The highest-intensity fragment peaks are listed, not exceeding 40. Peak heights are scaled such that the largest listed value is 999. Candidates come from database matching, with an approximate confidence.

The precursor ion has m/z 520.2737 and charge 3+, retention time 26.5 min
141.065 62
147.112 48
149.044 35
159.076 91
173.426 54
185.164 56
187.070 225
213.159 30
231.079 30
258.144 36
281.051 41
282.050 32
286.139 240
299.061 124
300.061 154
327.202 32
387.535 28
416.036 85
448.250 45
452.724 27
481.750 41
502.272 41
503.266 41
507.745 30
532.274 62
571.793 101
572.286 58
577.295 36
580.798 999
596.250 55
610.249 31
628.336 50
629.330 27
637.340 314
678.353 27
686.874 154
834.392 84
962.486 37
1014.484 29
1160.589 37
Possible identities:
1. GEVLPTKGNKEGSDK (99%)
Chemical formula: C65H111N19O25 | Theoretical neutral mass: 1557.7999 Da | Mass error: -0.4 ppm | Bonds covered: 7 of 14 | Order taken from the database: G1-E2, G8-D14
Peaks accounted for: 147.11 y1 | 159.08 a2 | 185.16 internal VL-CO | 187.07 b2 | 213.16 internal VL | 258.14 a3 | 286.14 b3 | 327.20 internal PTK | 481.75 y9^2 | 532.27 y10^2 | 571.79 y11-H2O^2 | 572.29 y11-NH3^2 | 580.80 y11^2 | 628.34 y12-H2O^2 | 637.34 y12^2 | 678.35 y13-NH3^2 | 686.87 y13^2 | 834.39 y8 | 962.49 y9 | 1160.59 y11

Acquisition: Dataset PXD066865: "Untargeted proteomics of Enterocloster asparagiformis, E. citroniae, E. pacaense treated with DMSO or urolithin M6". Experimental condition: material: cell lysate; treatment: vehicle (DMSO); time: 4 h. Proteolysis was carried out with trypsin. The mass spectrometer used for acquisition was Orbitrap Fusion.